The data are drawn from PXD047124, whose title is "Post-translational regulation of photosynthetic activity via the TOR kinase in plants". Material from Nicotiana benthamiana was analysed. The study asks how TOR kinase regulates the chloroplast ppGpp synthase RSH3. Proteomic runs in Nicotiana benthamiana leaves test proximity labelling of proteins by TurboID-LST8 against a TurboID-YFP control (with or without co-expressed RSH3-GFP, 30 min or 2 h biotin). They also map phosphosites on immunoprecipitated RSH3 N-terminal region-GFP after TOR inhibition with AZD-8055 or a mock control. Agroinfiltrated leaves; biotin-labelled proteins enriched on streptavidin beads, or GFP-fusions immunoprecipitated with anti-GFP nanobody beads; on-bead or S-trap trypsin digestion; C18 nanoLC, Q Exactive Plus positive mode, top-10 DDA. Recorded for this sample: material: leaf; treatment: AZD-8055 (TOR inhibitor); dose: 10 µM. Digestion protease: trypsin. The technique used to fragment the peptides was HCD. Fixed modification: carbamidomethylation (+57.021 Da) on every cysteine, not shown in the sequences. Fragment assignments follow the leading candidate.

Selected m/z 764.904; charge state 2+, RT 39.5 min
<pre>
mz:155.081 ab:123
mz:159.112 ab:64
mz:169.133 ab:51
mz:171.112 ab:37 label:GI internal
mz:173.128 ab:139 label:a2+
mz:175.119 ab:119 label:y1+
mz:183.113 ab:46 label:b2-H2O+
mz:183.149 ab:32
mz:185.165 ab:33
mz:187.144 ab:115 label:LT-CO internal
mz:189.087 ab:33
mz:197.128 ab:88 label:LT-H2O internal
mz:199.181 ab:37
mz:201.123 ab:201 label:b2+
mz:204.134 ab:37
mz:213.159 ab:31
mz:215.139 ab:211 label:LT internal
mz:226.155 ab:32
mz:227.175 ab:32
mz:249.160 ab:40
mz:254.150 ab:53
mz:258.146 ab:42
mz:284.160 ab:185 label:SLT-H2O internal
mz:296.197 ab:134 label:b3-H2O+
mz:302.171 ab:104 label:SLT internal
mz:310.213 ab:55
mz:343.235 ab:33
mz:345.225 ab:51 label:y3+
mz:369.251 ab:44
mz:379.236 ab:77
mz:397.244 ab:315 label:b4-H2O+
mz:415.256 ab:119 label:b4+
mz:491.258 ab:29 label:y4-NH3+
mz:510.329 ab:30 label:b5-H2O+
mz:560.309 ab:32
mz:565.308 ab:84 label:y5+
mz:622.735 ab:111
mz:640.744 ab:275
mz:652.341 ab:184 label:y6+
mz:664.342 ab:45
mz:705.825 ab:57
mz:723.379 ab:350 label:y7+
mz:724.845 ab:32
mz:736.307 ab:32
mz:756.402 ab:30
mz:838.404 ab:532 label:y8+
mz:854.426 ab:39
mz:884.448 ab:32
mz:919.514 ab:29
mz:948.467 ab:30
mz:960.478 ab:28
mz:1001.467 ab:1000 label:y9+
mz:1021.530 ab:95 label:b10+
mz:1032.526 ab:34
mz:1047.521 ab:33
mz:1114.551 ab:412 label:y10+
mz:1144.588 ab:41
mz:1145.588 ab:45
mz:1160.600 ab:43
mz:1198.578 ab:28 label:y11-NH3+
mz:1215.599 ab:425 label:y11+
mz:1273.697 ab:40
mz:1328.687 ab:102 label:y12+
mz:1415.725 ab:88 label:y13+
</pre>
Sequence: ISLTLYDASGYGIR
Conf.: almost certain
Calculated monoisotopic mass: 1527.7933 Da | Intensity explained: 74% | Cleavages seen: 12 of 13 | Measured neutral mass: 1527.793 Da | Order not shown by the fragments: G12-I13